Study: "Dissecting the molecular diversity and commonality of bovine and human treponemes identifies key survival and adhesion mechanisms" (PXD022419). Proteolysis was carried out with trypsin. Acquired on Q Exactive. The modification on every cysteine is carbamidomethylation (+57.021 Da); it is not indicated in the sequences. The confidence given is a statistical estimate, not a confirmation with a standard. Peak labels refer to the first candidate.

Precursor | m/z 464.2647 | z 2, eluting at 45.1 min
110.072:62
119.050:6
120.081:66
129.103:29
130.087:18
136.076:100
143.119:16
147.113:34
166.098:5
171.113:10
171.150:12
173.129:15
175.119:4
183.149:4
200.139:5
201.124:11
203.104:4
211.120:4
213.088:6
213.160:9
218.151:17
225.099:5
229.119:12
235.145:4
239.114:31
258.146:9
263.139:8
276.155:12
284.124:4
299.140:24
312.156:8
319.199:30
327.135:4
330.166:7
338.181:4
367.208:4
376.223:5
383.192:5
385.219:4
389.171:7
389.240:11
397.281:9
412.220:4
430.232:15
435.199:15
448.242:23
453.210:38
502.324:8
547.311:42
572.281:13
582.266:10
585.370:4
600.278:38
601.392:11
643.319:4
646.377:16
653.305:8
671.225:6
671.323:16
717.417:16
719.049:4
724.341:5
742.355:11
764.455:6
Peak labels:
147.113,y1
276.155,y2
389.240,y3
502.324,y4
601.392,y5
764.455,y6
327.135,b2
129.103,y1-H2O
130.087,y1-NH3
258.146,y2-H2O
299.140,a2
376.223,int YVL
136.076,immonium Y
Peptide call: YYVLLEK - 99%
Modifications: none | Calculated mass: 926.5113 Da | Matched intensity: 28% | Backbone bonds with an ion: 6 of 6 | Source protein: Uncharacterized protein (FUT82_06750, A0A0B7GW28) | Residues: 352-358 | Neutral mass: 926.515 Da
Probable second peptide in the scan: HTVDFAAVVETAK, charge 3, m/z 463.25; its peaks: y2 218.151, b2 239.114, y3 319.199, b3 338.181, y4 448.242, b4 453.210, y5 547.311, b5 600.278, y6 646.377, y7 717.417, b7 742.355